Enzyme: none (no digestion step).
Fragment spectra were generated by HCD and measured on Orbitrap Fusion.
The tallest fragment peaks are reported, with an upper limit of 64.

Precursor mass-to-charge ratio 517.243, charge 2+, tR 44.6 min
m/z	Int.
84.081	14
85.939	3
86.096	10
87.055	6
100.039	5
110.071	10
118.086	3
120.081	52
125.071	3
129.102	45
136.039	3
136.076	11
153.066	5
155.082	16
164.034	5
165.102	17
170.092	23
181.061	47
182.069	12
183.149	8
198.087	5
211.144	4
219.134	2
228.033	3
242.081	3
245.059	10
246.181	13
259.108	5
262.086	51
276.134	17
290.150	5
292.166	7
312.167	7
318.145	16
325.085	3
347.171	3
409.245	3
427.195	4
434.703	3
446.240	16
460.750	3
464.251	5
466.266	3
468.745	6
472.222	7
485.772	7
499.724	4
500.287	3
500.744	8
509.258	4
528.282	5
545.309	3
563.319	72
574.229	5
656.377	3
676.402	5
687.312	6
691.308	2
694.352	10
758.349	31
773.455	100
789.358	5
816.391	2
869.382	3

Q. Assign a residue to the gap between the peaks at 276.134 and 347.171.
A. The gap equals 71.037 and corresponds to alanine (A), which has a residue mass of 71.037.

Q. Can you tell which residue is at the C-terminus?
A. Residue: valine (V).

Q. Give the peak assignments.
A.
mz,ion
86.096,immonium L/I
110.071,immonium H
118.086,y1
120.081,immonium F
259.108,b2-NH3
276.134,b2
312.167,y3
347.171,b3
427.195,y4
434.703,y8-H2O++
574.229,y5
687.312,y6
694.352,y7-CH4SO
758.349,y7
869.382,y8-NH3

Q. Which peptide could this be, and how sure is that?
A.
1. FQALM[Oxidation]DHGV	99%
Probable co-eluting peptide: NM[Oxidation]PLPGYKV, 2+, precursor 517.77. Ions: y2 246.181, b2 262.086, y3 409.245, y4 466.266, b4 472.222, y5 563.319, y6 676.402, y7 773.455, b7 789.358